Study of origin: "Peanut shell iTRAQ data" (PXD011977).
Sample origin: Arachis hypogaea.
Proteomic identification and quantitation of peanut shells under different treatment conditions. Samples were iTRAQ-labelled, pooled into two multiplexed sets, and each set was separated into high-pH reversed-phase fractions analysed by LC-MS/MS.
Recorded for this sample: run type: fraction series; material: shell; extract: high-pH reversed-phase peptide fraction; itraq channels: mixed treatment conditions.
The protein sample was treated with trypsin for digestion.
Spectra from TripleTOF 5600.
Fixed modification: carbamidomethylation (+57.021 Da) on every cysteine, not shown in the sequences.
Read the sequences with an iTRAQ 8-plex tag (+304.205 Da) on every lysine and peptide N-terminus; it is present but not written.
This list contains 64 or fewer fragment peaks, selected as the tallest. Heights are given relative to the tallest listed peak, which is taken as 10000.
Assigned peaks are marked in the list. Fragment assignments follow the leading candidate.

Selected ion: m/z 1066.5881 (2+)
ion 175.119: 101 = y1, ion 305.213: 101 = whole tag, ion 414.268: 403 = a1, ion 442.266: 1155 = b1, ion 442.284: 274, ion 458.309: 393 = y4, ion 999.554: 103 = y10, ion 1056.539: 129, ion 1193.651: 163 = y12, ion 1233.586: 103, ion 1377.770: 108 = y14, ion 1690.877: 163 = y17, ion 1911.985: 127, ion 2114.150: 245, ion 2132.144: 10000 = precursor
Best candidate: HPSELAHGANAGLDIAVR
Estimated confidence: 0.90
Modified residues: only the fixed ones
Precursor mass error: +8.2 ppm
Neutral mass: 2131.162 Da
Residues the ladder does not order: P2-E4, L5-A6, H7-G8, A9-D14, I15-V17